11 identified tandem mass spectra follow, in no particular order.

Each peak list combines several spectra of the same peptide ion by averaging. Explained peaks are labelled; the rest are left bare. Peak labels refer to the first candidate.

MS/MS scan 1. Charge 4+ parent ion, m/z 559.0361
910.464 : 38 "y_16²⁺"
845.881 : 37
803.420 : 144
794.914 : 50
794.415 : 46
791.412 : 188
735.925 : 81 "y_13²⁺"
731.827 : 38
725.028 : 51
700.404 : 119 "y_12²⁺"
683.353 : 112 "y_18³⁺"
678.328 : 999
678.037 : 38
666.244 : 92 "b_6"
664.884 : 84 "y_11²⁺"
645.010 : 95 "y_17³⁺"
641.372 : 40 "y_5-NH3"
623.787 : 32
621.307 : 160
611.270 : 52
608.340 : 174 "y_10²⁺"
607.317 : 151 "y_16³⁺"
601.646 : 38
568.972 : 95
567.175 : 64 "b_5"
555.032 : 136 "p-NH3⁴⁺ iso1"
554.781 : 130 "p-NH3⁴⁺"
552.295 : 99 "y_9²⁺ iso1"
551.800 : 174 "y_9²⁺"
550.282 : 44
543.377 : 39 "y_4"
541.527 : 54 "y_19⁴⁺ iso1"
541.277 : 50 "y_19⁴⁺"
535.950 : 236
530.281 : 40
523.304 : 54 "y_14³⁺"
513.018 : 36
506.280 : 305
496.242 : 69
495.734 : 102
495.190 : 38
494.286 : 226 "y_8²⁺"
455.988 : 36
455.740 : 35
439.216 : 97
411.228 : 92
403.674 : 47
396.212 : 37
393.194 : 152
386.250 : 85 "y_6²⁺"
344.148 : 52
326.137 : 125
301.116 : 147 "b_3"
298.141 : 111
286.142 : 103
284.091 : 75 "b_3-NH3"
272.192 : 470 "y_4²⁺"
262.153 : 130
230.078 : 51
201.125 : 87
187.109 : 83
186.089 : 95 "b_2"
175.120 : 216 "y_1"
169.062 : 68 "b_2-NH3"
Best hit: ANDIDVPAALIDSEIDVLRR and a potassium ion in place of a proton (+37.956 Da), position not fixed by the fragments [near certain, 99%]
Protein match: Trigger factor (tig, P0A850)

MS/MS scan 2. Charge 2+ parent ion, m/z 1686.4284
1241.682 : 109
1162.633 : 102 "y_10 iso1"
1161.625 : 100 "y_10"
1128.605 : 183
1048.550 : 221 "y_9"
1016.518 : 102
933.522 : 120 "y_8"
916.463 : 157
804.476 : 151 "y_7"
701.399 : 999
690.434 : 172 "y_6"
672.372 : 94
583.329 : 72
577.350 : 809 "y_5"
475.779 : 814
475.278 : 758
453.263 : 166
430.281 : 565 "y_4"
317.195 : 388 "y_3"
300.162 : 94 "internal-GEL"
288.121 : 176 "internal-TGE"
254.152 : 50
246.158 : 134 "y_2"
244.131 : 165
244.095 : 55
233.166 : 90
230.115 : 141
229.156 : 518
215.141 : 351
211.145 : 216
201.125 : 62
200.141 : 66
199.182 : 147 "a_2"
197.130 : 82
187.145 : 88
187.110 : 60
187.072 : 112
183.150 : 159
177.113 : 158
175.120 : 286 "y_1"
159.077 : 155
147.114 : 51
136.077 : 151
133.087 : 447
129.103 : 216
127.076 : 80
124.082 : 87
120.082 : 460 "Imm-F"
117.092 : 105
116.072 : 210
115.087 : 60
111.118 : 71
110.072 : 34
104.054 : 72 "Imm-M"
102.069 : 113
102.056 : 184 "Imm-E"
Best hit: LLAQKLKDM[Oxidation]ALEDVLIITGELDENLFLAAR [very likely, 90%]
Modified residues: oxidation on M9
Protein match: Large ribosomal subunit protein uL4 (rplD, P60723)
Residues whose order the peaks leave open: L1-E20

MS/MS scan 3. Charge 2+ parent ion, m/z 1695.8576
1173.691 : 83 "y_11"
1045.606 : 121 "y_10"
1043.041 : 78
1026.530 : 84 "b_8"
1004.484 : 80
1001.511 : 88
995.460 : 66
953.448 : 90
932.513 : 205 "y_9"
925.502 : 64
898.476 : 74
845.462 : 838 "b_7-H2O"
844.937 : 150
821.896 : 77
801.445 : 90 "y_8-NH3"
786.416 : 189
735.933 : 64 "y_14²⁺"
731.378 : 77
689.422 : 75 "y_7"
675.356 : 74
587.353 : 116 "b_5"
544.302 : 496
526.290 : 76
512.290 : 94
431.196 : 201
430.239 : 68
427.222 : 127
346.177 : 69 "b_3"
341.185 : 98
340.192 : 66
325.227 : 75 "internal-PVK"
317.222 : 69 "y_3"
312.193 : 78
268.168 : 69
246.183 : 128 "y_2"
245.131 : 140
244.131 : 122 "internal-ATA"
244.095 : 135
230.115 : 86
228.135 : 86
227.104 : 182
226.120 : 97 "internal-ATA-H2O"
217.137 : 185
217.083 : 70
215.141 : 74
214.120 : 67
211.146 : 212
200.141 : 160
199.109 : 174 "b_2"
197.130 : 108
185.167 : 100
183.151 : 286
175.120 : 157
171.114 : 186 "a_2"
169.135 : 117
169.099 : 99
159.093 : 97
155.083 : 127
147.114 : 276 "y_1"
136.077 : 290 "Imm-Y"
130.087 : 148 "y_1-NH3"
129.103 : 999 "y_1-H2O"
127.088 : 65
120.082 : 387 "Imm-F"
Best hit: TPFKLEFYHQGM[Oxidation]YFDTPVKINEVTATAVK [very likely, 90%]
Modified residues: oxidation on M12
Protein match: Glucans biosynthesis protein G (mdoG, P33136)
Residues whose order the peaks leave open: T1-P2, K4-L5, E6-Y8, H9-D15, T16-V18, N21-E22, V23-T26

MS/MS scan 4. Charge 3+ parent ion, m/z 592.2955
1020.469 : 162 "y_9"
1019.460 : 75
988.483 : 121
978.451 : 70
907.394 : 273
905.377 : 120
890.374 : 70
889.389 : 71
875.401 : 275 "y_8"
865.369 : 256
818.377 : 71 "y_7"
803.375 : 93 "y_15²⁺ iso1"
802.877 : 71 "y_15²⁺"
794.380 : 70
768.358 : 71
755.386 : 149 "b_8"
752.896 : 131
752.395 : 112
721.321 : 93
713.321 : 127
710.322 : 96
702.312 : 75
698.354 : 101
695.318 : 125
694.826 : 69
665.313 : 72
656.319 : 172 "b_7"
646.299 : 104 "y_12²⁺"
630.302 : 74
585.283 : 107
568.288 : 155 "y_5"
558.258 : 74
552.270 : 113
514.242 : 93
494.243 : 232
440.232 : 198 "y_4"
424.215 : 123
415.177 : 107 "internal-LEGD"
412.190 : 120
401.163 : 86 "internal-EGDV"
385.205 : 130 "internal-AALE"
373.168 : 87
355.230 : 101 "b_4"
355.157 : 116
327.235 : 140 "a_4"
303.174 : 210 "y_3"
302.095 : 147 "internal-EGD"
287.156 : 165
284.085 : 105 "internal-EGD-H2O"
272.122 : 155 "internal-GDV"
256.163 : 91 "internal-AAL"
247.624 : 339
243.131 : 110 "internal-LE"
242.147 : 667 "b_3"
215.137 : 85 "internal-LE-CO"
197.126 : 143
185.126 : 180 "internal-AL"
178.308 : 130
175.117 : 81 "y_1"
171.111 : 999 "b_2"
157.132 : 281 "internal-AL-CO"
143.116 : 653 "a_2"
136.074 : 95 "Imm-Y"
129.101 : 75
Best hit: VAALEGDVL[Dioxidation]GSYQHGAR [near certain, 99%]
Modified residues: dioxidation on L9
Protein match: Elongation factor Ts (tsf, P0A6P1)
Residues whose order the peaks leave open: V1-A2, G6-D7, S11-Y12, G15-A16

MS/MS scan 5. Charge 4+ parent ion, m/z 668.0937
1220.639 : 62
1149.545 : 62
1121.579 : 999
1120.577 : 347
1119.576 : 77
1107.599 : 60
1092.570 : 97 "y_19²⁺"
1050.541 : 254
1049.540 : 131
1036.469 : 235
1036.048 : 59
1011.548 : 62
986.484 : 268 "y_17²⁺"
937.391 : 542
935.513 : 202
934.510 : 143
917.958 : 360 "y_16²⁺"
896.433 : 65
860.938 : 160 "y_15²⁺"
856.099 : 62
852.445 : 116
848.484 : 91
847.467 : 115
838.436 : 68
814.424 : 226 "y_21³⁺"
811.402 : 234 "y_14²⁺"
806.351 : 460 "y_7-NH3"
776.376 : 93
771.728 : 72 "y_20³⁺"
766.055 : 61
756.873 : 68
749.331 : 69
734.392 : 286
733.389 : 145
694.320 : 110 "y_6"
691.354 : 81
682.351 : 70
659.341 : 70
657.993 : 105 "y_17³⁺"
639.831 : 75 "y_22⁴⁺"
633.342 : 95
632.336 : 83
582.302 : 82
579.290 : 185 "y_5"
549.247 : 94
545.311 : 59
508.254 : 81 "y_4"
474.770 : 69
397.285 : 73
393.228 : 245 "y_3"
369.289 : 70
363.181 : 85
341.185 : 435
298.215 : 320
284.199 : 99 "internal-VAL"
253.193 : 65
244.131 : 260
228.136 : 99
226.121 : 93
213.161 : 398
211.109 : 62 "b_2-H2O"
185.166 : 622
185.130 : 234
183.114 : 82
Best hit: LN[Deamidated]KELVHNVALRVEETEDADAFR [very likely, 95%] / LNKELVHN[Deamidated]VALRVEETEDADAFR [long shot, 5%]
Modified residues: deamidation on N2
Protein match: Large ribosomal subunit assembly factor BipA (bipA, P0DTT0)
Residues whose order the peaks leave open: L5-V6, A10-E17, A21-R23

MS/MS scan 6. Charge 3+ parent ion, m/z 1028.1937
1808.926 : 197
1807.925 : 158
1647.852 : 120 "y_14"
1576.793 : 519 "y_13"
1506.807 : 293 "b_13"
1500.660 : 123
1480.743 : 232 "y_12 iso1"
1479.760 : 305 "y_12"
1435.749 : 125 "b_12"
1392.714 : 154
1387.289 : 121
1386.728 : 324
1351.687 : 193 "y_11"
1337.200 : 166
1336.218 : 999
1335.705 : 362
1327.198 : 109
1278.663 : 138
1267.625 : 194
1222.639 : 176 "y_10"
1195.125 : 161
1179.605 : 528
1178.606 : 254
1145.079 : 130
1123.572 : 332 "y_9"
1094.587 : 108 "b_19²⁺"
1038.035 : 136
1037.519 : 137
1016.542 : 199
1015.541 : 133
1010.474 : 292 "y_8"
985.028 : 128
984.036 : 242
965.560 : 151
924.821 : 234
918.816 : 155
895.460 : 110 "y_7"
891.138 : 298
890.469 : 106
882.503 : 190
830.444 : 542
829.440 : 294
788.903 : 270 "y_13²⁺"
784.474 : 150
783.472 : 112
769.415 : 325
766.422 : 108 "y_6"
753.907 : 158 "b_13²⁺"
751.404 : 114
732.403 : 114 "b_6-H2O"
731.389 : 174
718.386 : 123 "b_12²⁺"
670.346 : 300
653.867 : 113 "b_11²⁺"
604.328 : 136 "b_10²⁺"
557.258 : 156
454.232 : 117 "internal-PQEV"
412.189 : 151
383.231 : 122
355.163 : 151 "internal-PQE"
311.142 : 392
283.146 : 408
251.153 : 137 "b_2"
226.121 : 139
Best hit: LHKAHYVLMNVEAPQEVIDELETTFR [very likely, 90%]
Modified residues: none
Protein match: Small ribosomal subunit protein bS6 (rpsF, P02358)
Residues whose order the peaks leave open: L1-H2, K3-N10, L21-R26

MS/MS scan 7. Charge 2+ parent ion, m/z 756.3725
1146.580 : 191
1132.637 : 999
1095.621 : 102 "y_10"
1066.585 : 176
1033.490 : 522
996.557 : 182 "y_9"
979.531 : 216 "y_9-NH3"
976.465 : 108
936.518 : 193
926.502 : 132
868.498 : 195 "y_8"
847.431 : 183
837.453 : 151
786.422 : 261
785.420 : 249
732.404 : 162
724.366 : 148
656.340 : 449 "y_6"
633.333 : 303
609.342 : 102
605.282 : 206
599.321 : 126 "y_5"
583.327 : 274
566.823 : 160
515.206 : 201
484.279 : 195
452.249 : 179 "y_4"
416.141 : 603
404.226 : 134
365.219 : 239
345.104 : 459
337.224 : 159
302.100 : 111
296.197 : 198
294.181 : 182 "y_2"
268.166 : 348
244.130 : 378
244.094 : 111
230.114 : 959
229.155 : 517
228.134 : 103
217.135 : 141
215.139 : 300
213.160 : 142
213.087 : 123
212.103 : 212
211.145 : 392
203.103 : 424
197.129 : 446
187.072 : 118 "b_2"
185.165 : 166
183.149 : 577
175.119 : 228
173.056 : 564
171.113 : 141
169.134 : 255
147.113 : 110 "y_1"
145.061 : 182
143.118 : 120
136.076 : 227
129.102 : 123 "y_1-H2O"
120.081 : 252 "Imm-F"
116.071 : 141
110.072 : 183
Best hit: EGD[Carboxy]AVQLVGFGTFK [very likely, 90%]
Modified residues: carboxylation on D3
Protein match: DNA-binding protein HU-alpha (hupA, P0ACF0)
Residues whose order the peaks leave open: E1-G2, D3-A4, L7-V8, G11-T12

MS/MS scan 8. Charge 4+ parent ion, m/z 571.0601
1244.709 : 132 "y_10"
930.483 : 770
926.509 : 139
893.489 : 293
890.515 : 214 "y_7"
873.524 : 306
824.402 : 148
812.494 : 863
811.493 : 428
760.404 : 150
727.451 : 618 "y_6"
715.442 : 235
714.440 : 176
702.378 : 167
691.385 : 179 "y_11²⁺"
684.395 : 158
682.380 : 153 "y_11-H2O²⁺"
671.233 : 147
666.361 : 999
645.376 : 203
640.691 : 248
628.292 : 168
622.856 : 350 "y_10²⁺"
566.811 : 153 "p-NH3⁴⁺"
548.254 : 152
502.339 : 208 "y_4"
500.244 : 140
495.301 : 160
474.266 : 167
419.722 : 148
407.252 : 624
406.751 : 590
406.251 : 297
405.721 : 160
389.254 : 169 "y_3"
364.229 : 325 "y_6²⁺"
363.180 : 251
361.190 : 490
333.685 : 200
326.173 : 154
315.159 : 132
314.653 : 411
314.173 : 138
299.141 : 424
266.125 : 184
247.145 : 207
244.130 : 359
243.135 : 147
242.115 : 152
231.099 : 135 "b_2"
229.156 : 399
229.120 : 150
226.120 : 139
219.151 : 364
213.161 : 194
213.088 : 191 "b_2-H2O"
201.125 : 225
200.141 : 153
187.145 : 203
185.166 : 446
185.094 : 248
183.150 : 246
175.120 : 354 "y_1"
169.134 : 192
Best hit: ETL[Methyl]EDAVKHPEKYPQLTIR [very likely, 90%]
Modified residues: methylation on L3
Protein match: Autonomous glycyl radical cofactor (grcA, P68066)
Residues whose order the peaks leave open: E1-T2, L3-K8, P10-K12, P14-Q15, T17-I18

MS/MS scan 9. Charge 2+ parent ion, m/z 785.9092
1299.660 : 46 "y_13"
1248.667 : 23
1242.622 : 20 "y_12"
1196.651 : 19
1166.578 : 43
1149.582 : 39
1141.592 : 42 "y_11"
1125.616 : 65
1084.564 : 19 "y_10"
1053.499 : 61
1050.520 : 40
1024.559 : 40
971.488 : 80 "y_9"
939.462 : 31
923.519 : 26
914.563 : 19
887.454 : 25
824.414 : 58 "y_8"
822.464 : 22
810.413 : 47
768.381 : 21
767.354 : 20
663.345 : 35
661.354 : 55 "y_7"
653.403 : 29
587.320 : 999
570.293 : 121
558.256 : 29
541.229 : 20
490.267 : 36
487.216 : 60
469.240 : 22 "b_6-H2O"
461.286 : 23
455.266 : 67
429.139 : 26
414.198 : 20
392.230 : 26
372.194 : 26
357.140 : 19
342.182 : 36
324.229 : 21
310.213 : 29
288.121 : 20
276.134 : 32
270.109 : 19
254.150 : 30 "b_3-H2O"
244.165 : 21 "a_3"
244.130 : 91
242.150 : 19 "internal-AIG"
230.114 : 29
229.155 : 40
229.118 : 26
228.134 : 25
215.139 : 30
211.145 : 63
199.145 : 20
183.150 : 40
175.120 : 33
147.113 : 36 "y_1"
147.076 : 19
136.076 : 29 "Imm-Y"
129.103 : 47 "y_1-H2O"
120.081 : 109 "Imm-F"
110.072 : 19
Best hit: SAIGTGLFYGSADAIK [near certain, 99%]
Modified residues: none
Protein match: Proline-specific permease ProY (proY, P0AAE2)
Residues whose order the peaks leave open: S1-I3, G10-I15

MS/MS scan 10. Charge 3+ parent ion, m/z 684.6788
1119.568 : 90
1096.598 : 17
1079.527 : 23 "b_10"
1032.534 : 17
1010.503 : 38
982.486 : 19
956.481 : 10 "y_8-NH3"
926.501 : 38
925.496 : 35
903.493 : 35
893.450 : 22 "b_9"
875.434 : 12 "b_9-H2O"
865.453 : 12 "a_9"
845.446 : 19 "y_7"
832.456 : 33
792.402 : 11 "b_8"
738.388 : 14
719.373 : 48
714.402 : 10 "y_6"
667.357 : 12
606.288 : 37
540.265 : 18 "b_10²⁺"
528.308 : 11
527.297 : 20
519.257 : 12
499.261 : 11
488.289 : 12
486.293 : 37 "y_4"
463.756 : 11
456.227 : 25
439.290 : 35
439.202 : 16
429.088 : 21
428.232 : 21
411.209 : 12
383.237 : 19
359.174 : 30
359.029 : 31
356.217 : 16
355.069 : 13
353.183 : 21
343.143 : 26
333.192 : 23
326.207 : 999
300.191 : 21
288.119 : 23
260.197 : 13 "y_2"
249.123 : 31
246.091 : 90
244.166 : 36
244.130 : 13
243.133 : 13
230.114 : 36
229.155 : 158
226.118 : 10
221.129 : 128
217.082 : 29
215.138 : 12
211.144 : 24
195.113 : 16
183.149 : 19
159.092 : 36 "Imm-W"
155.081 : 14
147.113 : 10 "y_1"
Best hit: TRGSLYGGTWQMEVPELK [very likely, 90%]
Modified residues: none
Residues whose order the peaks leave open: T1-G8, E13-V14, P15-E16

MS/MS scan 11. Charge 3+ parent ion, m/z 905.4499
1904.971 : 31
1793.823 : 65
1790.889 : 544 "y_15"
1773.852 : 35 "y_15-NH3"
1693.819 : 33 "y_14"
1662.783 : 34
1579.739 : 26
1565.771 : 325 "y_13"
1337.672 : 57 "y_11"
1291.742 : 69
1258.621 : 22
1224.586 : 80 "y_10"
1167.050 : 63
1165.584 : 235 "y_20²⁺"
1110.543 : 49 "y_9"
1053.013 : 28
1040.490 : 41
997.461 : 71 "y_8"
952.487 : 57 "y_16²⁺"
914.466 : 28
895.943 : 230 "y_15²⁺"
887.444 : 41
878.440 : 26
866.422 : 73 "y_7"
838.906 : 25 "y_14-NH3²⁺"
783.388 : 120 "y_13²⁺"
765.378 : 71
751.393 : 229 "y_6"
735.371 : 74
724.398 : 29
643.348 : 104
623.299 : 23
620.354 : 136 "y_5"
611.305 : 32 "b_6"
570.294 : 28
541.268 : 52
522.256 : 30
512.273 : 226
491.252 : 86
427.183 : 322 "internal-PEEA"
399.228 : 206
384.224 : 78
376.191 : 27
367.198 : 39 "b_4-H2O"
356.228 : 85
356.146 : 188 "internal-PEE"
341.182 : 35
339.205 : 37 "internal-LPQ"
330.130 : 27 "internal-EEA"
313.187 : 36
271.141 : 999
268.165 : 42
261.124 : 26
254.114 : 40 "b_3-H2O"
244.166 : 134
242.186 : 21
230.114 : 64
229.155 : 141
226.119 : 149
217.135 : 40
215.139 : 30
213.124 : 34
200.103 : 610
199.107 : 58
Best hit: AQ[Deamidated]ALPEEALPQPMLNLMDMPGYRK [very likely, 90%] / AQALPEEALPQ[Deamidated]PMLNLMDMPGYRK [long shot, 5%]
Modified residues: deamidation on Q2
Residues whose order the peaks leave open: A1-L4, P5-E6, E7-A8, P12-M13, P20-K24

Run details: This sample is of Escherichia coli origin. Ion dissociation was performed by HCD.